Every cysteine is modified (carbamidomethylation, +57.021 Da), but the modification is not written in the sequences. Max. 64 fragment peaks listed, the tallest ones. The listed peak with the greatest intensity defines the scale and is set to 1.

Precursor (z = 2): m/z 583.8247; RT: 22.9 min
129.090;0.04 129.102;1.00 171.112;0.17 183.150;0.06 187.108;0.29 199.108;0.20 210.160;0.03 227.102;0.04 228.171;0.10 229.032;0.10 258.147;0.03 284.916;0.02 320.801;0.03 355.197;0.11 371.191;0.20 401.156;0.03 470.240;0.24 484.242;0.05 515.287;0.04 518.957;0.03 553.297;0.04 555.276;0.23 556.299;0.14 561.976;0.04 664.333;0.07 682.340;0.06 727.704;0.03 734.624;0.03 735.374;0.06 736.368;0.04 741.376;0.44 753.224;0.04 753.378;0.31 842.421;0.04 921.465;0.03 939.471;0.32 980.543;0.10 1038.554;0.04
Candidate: KVPTPEKEAPA
Match probability: 99%
Mods: none; Chemical formula: C52H87N13O17; Precursor mass error: +0.5 ppm; Matched intensity: 49%; Bond coverage: 7 of 10; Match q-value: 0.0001; Protein match: Neurofilament heavy polypeptide (NEFH, P12036); Location: 902-912; Order taken from the database: P5-E6, K7-E8, P10-A11
Assigned peaks:
y2+: 187.108
y3+: 258.147
y5+: 515.287
y7+: 741.376
y7++: 371.191
y8+: 842.421
y9+: 939.471
y9++: 470.240
y10+: 1038.554
b2+: 228.171
b9+: 980.543
y9-H2O+: 921.465
b2-H2O+: 210.160
int PEK: 355.197
int PEKE: 484.242
int PTPEK: 553.297
int PEKEA: 555.276
int PTPEKE: 682.340

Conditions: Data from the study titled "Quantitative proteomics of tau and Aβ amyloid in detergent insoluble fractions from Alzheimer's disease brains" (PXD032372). Source species: Homo sapiens. Sarkosyl-insoluble pellets from frontal cortex of Alzheimer's disease brains were analysed by quantitative proteomics to measure amyloid-beta and tau peptides and their modifications. All runs are from AD brains; there is no control group. Sample conditions: material: frontal cortex; clinical group: Alzheimer's disease. Proteins were digested with Lys-N. The mass spectrometer used was Orbitrap Eclipse, with HCD as the fragmentation method.